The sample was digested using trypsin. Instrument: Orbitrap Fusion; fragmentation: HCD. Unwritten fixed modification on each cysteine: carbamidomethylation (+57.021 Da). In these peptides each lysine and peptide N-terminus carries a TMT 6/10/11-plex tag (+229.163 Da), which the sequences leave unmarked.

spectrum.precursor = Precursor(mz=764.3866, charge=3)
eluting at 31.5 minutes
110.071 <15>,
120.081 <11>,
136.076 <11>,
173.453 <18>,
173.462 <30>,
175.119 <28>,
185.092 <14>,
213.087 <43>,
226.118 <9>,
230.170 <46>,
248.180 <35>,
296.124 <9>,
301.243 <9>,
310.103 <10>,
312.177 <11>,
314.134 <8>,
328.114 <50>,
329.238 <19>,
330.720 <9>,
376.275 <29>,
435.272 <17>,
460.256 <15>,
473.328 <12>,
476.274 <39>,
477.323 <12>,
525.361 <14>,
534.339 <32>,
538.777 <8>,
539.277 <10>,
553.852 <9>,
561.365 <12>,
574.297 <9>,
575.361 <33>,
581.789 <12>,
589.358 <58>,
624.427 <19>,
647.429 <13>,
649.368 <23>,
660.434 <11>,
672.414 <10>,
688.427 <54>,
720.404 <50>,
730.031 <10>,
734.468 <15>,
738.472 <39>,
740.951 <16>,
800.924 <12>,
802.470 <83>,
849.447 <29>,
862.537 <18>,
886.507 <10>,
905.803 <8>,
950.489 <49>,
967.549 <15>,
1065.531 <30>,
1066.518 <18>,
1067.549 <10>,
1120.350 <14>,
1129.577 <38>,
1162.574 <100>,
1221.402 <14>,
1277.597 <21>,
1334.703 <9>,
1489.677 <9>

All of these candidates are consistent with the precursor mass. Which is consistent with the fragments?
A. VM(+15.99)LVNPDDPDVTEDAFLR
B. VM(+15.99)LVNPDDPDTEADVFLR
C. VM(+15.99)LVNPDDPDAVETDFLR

Pick B, VM(+15.99)LVNPDDPDTEADVFLR.

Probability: 99%
Peak assignments:
y1: 175.119
y3: 435.272
y4: 534.339
y5: 649.368
y6: 720.404
y7: 849.447
y8: 950.489
y9: 1065.531
y10: 1162.574
y10++: 581.789
y11: 1277.597
y13: 1489.677
b1: 329.238
b2: 476.274
b3: 589.358
b4: 688.427
b5: 802.470
b8: 1129.577
b3-CH4SO: 525.361
b4-CH4SO: 624.427
b5-CH4SO: 738.472
a1: 301.243
a3: 561.365
a4: 660.434
internal PD-CO: 185.092
internal PD: 213.087
internal PDT-H2O: 296.124
internal PDT: 314.134
internal PDD: 328.114
immonium F: 120.081
intact tag: 230.170